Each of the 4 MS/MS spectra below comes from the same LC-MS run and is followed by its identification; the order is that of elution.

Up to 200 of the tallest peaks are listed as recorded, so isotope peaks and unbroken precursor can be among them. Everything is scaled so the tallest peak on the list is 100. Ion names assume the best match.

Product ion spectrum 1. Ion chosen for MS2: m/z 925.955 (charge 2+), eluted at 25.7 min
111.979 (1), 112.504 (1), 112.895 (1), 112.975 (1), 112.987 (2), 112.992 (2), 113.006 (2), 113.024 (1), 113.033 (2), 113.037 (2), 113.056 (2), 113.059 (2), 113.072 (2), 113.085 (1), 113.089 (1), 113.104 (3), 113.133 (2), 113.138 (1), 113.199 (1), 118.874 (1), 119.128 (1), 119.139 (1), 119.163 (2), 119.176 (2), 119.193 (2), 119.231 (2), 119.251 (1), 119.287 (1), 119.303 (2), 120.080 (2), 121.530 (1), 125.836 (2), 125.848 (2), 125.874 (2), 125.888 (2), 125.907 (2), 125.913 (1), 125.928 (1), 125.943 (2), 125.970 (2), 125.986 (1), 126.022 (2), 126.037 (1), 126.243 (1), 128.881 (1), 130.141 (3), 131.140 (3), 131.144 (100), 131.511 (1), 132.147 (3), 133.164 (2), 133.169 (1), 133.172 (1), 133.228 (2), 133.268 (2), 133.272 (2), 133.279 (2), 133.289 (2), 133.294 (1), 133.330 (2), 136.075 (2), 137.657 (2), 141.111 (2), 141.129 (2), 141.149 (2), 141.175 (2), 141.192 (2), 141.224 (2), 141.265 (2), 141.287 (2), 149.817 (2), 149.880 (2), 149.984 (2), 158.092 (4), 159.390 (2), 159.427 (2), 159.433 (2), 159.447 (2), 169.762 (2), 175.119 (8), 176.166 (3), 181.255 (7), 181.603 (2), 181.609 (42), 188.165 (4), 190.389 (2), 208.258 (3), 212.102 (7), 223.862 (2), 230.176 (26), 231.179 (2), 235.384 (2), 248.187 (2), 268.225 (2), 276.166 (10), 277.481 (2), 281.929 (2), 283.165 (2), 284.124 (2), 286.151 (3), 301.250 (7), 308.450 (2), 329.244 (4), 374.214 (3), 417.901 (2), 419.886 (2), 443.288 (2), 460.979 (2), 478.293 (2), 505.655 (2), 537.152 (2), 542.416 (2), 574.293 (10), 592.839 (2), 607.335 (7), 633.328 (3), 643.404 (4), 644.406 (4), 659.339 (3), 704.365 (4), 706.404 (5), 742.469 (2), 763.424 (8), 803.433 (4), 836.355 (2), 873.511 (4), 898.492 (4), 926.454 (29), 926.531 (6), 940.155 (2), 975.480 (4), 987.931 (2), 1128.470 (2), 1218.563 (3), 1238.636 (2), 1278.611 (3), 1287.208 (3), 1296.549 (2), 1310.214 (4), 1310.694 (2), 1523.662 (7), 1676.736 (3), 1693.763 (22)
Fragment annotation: 175.119 -> y1+; 374.214 -> y4+; 574.293 -> y6+; 329.244 -> b1+; 443.288 -> b3+; 643.404 -> b5+; 742.469 -> b6+; 873.511 -> b7+; 158.092 -> y1-NH3+; 286.151 -> y3-NH3+; 301.250 -> a1+; 130.141 -> tag reporter; 131.140 -> tag reporter; 131.144 -> tag reporter; 132.147 -> tag reporter M+1
Top candidate: [+229.1629]-VGGLSVMC[+57.0215]EDAEAAGR - 90%
Bonds covered: 8 of 15
Precursor neutral mass: 1849.895 Da

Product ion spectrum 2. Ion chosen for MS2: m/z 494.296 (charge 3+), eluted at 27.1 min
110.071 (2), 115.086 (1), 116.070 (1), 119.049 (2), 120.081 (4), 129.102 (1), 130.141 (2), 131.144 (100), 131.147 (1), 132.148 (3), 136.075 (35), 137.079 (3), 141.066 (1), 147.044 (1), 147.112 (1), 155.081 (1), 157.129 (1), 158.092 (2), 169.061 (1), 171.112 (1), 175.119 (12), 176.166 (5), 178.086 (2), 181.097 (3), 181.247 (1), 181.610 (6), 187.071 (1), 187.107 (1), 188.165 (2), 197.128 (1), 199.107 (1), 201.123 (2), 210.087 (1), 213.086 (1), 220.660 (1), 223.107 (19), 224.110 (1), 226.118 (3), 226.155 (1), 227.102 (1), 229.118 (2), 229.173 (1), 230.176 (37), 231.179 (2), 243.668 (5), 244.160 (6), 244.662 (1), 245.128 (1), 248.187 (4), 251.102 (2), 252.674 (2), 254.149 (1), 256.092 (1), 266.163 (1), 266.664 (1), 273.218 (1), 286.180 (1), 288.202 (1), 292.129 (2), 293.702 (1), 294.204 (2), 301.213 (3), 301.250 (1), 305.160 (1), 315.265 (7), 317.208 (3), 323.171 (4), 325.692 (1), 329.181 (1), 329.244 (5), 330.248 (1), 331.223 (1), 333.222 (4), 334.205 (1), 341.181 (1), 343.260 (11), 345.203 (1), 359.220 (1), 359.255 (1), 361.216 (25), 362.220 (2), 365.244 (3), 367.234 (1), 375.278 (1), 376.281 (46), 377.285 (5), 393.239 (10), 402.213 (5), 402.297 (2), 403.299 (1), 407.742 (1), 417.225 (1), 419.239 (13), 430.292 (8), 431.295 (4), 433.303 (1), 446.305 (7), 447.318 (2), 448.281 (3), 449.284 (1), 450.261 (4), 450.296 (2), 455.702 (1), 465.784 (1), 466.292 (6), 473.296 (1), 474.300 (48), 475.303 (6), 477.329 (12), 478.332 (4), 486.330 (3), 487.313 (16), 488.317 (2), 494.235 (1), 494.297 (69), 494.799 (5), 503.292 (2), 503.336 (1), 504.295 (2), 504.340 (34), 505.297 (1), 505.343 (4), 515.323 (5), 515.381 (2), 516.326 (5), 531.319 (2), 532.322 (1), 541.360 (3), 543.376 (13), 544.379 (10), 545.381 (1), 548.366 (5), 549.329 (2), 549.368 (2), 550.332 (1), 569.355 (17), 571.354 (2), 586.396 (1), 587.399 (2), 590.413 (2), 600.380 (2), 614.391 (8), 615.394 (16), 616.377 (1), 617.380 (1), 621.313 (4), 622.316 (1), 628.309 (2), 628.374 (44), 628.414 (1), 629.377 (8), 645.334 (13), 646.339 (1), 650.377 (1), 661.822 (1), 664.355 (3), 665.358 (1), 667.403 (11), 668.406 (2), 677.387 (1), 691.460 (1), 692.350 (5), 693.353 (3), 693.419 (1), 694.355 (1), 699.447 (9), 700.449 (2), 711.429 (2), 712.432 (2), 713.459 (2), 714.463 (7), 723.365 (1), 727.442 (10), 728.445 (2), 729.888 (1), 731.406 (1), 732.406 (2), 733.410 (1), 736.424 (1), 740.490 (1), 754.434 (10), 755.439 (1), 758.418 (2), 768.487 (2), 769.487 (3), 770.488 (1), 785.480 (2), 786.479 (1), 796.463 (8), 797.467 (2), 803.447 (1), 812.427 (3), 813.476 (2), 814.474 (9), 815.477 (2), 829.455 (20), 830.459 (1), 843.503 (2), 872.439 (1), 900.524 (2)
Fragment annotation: 376.281 -> y1+; 504.340 -> y2+; 252.674 -> y2++; 667.403 -> y3+; 334.205 -> y3++; 754.434 -> y4+; 504.295 -> y7++; 361.216 -> b1+; 474.300 -> b2+; 571.354 -> b3+; 628.374 -> b4+; 727.442 -> b5+; 814.474 -> b6+; 359.255 -> y1-NH3+; 486.330 -> y2-H2O+; 487.313 -> y2-NH3+; 244.160 -> y2-NH3++; 650.377 -> y3-NH3+; 325.692 -> y3-NH3++; 736.424 -> y4-H2O+; 796.463 -> b6-H2O+; 333.222 -> a1+; 446.305 -> a2+; 600.380 -> a4+; 699.447 -> a5+; 786.479 -> a6+; 494.297 -> prec+++; 155.081 -> int PG; 136.075 -> immonium Y; 130.141 -> tag reporter; 131.144 -> tag reporter; 131.147 -> tag reporter; 132.148 -> tag reporter M+1; 137.079 -> immonium Y M+1; 244.662 -> y2-NH3++ M+1; 362.220 -> b1+ M+1; 377.285 -> y1+ M+1; 475.303 -> b2+ M+1; 488.317 -> y2-NH3+ M+1; 505.343 -> y2+ M+1; 629.377 -> b4+ M+1; 668.406 -> y3+ M+1; 700.449 -> a5+ M+1; 728.445 -> b5+ M+1; 755.439 -> y4+ M+1; 797.467 -> b6-H2O+ M+1; 815.477 -> b6+ M+1
Top candidate: [+229.1629]-MIPGVSYQK[+229.1629] - 99%
Bonds covered: 8 of 8
Precursor neutral mass: 1479.866 Da

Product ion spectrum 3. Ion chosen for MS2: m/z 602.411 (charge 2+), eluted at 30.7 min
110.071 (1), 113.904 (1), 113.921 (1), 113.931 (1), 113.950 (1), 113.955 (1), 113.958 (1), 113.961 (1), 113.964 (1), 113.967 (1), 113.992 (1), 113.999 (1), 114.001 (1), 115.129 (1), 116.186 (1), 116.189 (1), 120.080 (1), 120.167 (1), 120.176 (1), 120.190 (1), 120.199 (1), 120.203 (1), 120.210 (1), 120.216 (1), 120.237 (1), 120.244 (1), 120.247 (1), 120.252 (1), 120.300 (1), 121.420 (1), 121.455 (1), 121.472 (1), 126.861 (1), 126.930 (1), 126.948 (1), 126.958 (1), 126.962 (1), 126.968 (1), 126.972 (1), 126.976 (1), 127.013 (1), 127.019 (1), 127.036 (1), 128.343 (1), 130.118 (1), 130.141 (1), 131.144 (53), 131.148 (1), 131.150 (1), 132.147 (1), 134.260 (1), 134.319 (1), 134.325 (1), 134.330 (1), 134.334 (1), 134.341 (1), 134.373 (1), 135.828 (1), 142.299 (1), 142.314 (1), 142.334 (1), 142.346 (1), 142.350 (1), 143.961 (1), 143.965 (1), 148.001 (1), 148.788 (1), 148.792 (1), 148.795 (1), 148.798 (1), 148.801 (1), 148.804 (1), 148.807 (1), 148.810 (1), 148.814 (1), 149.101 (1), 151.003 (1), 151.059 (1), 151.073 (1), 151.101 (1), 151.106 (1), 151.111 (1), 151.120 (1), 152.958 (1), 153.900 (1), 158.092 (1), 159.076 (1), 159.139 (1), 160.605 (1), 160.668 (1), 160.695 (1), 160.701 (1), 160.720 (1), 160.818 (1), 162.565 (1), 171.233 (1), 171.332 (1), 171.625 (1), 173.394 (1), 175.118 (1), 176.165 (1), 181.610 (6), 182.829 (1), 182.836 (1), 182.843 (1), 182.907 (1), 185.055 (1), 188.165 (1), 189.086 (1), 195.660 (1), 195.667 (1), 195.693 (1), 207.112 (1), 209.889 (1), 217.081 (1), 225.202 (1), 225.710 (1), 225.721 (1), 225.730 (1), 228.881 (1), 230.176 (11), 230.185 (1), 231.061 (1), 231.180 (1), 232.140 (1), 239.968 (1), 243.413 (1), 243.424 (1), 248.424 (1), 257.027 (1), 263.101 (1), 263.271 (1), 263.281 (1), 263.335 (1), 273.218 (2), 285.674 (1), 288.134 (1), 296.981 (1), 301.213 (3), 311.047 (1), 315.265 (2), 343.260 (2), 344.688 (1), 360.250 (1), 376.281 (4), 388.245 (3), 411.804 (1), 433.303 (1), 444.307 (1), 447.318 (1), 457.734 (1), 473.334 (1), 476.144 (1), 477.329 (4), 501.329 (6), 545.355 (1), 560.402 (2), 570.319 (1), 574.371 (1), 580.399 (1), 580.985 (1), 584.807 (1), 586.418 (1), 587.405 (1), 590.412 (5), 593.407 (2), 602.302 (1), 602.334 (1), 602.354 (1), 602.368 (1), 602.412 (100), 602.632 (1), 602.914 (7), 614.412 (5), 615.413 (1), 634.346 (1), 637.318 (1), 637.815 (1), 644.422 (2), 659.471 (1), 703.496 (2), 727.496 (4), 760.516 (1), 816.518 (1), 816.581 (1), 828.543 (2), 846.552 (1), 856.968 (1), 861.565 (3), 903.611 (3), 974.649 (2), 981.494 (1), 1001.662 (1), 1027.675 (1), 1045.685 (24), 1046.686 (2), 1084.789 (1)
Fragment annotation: 376.281 -> y1+; 477.329 -> y2+; 590.412 -> y3+; 703.496 -> y4+; 816.581 -> y5+; 903.611 -> y6+; 301.213 -> b1+; 388.245 -> b2+; 501.329 -> b3+; 614.412 -> b4+; 727.496 -> b5+; 828.543 -> b6+; 273.218 -> a1+; 360.250 -> a2+; 473.334 -> a3+; 586.418 -> a4+; 593.407 -> prec-H2O++; 602.412 -> prec++; 130.141 -> tag reporter; 131.144 -> tag reporter; 131.148 -> tag reporter; 131.150 -> tag reporter; 132.147 -> tag reporter M+1; 602.914 -> prec++ M+1; 615.413 -> b4+ M+1
Top candidate: [+229.1629]-ASLILTK[+229.1629] - 95%
Bonds covered: 6 of 6
Precursor neutral mass: 1202.807 Da

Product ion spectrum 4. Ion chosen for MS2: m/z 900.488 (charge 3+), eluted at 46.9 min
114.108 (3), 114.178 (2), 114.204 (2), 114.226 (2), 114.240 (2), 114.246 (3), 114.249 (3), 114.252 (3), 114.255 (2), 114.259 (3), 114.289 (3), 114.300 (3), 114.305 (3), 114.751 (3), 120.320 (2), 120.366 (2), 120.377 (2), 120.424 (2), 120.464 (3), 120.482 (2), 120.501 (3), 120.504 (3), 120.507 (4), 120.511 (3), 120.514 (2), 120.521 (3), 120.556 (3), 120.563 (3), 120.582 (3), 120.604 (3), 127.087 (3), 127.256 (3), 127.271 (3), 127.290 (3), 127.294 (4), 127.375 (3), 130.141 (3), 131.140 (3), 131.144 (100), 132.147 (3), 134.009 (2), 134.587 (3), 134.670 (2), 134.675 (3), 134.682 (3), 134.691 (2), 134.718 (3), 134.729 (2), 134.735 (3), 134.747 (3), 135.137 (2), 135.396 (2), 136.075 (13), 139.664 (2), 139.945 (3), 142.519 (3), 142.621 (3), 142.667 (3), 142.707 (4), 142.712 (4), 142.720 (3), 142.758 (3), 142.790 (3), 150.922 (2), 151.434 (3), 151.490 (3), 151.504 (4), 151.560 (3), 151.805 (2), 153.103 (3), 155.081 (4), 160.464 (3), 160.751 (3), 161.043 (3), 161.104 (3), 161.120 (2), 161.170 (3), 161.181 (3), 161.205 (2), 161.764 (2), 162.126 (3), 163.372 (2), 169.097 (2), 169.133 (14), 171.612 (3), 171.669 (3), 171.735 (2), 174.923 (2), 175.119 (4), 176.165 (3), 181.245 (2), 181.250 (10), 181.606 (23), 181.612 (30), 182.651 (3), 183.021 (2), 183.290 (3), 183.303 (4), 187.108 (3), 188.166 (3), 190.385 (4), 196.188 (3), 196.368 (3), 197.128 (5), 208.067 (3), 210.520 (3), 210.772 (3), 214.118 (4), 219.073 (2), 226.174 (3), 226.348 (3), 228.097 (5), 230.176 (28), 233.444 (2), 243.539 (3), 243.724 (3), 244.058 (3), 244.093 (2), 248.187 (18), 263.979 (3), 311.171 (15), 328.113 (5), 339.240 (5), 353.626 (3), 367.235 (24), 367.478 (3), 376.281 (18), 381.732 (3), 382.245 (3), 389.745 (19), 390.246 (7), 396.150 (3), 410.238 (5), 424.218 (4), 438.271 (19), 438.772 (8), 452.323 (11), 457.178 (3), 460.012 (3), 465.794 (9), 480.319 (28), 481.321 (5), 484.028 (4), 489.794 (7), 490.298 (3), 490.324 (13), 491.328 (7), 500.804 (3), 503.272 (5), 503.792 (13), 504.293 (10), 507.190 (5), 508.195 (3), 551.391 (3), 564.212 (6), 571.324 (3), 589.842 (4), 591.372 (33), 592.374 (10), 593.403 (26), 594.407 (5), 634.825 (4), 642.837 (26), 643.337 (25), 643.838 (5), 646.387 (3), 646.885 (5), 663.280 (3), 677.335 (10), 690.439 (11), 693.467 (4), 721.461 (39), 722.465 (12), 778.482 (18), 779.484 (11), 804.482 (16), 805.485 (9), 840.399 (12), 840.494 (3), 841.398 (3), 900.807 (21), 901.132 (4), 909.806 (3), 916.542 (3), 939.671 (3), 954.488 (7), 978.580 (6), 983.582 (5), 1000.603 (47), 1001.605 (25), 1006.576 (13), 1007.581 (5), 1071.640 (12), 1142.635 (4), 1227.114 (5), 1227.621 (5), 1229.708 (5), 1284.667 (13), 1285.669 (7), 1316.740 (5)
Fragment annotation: 376.281 -> y1+; 490.324 -> y2+; 591.372 -> y3+; 690.439 -> y4+; 804.482 -> y5+; 1000.603 -> y7+; 500.804 -> y7++; 1071.640 -> y8+; 1229.708 -> y10+; 1316.740 -> y11+; 367.235 -> b1+; 480.319 -> b2+; 593.403 -> b3+; 721.461 -> b4+; 778.482 -> b5+; 389.745 -> b5++; 438.271 -> b6++; 1006.576 -> b7+; 503.792 -> b7++; 1284.667 -> b9+; 642.837 -> b9++; 983.582 -> y7-NH3+; 339.240 -> a1+; 452.323 -> a2+; 693.467 -> a4+; 978.580 -> a7+; 127.087 -> int GP-CO; 155.081 -> int GP; 169.097 -> int AP; 169.133 -> int PV-CO; 187.108 -> int VS; 197.128 -> int PV; 214.118 -> int VN; 311.171 -> int PVN; 507.190 -> int PMYD; 136.075 -> immonium Y; 130.141 -> tag reporter; 131.140 -> tag reporter; 131.144 -> tag reporter; 132.147 -> tag reporter M+1; 390.246 -> b5++ M+1; 438.772 -> b6++ M+1; 481.321 -> b2+ M+1; 491.328 -> y2+ M+1; 504.293 -> b7++ M+1; 508.195 -> int PMYD M+1; 592.374 -> y3+ M+1; 594.407 -> b3+ M+1; 643.337 -> b9++ M+1; 643.838 -> b9++ M+2; 722.465 -> b4+ M+1; 779.484 -> b5+ M+1; 805.485 -> y5+ M+1; 1001.605 -> y7+ M+1; 1007.581 -> b7+ M+1; 1285.669 -> b9+ M+1
Top candidate: [+229.1629]-HIIQGPMYDVSGTAPVNVTNK[+229.1629] - 90%
Bonds covered: 17 of 20
Precursor neutral mass: 2698.442 Da

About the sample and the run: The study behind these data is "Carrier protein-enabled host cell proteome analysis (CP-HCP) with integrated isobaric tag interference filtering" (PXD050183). Sample origin: Escherichia coli. Proteins were proteolysed with trypsin. Instrument = Orbitrap Fusion; fragmentation = HCD.